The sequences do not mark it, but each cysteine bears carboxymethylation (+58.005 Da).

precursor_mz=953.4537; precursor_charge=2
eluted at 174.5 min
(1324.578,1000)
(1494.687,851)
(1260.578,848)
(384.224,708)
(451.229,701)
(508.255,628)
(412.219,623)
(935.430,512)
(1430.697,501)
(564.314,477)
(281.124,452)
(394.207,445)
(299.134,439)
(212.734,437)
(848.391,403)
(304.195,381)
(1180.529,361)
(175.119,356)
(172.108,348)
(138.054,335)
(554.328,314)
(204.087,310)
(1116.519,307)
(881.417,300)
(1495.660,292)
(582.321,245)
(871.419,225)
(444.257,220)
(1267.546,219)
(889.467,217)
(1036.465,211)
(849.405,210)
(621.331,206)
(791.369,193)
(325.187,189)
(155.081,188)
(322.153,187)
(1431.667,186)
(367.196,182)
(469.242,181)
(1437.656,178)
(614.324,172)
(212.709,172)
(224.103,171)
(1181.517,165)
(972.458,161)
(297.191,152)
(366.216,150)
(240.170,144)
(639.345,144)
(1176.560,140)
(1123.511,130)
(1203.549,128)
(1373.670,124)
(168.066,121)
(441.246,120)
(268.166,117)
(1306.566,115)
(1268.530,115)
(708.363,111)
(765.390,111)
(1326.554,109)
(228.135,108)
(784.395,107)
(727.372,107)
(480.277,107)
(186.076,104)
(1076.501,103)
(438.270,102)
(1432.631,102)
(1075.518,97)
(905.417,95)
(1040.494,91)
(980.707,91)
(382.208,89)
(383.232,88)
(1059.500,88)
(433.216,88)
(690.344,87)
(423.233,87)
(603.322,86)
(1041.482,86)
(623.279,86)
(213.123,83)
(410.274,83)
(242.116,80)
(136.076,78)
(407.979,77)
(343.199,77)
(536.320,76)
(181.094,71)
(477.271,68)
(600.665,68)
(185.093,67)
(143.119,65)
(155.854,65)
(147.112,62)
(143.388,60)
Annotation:
  175.119 y1+
  322.153 y2+
  508.255 y4+
  623.279 y5+
  791.369 y7+
  848.391 y8+
  935.430 y9+
  1036.465 y10+
  1123.511 y11+
  1180.529 y12+
  1267.546 y13+
  1324.578 y14+
  1437.656 y15+
  1494.687 y16+
  881.417 y19++
  242.116 b3+
  299.134 b4+
  412.219 b5+
  469.242 b6+
  582.321 b7+
  639.345 b8+
  444.257 y4-CH4SO+
  727.372 y7-CH4SO+
  784.395 y8-CH4SO+
  871.419 y9-CH4SO+
  1059.500 y11-CH4SO+
  1116.519 y12-CH4SO+
  1260.578 y14-CH4SO+
  1306.566 y14-H2O+
  1373.670 y15-CH4SO+
  224.103 b3-H2O+
  281.124 b4-H2O+
  394.207 b5-H2O+
  451.229 b6-H2O+
  564.314 b7-H2O+
  621.331 b8-H2O+
  708.363 b9-H2O+
  765.390 b10-H2O+
  1040.494 b13-H2O+
  384.224 a5+
  441.246 a6+
  554.328 a7+
  155.081 GP internal
  228.135 GLG internal
  268.166 PGL internal
  325.187 GPGL internal
  438.270 PGLGL internal
Possible peptides:
- SGPGLGLGSGSTSGPADSVM(ox)R, 0.99
Chemical formula: C76H128N24O31S
Theoretical neutral mass: 1904.8898 Da
Cleavages seen: 17 of 20
Protein match: Microtubule associated protein 6 (MAP6, F6UHV8)
Residues: 103-123
Organism: Callithrix jacchus
Measured neutral mass: 1904.893 Da
Stretches of unproven order: S1-G2, P15-A16, S18-V19

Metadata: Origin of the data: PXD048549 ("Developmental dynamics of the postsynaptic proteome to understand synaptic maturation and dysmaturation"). Species listed for the study: Callithrix jacchus and Mus musculus. Sample conditions: health: normal; time: adult; extract: postsynaptic density fraction. Protein digestion was performed with trypsin. Instrument: Q Exactive HF-X; fragmentation: HCD.